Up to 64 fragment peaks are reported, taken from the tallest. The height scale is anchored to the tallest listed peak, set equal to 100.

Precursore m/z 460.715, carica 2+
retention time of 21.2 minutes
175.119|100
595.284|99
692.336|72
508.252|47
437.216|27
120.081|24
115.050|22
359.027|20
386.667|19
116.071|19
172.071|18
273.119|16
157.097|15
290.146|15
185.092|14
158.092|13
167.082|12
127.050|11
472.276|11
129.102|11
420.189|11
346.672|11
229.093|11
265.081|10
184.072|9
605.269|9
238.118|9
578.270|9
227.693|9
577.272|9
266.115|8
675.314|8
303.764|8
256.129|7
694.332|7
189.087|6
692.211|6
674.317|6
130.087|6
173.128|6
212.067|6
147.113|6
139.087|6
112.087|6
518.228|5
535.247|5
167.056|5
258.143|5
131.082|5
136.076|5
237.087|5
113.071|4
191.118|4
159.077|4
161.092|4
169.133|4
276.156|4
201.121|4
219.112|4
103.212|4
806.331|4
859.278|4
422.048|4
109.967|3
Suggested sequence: GGNPSAFDR
ID confidence: almost certain
Not ruled out: none found
Modifications: none; Calculated monoisotopic mass: 919.4148 Da; Explained intensity: 69%; Bond coverage: 7 of 8; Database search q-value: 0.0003
Peak identities: 175.119 y1, 595.284 y5, 692.336 y6, 508.252 y4, 437.216 y3, 120.081 imm F, 115.050 b2, 172.071 GN internal, 273.119 y2-NH3, 157.097 PS-CO internal, 290.146 y2, 185.092 PS internal, 158.092 y1-NH3, 167.082 PS-H2O internal, 420.189 y3-NH3, 346.672 y6++, 229.093 b3, 238.118 PSA-H2O internal, 577.272 y5-H2O, 675.314 y6-NH3, 256.129 PSA internal, 212.067 b3-NH3, 112.087 imm R-NH3, 518.228 PSAFD internal, 131.082 SA-CO internal, 191.118 AF-CO internal, 159.077 SA internal, 219.112 AF internal

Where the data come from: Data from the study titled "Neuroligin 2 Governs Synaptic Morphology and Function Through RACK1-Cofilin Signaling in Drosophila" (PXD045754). Material from Drosophila melanogaster was analysed. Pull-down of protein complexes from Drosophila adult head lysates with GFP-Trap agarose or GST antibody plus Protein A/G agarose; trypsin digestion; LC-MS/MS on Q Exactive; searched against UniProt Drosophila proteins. Sample conditions: extract: affinity pull-down. Enzyme: trypsin. Fragmentation: HCD; instrument: Q Exactive.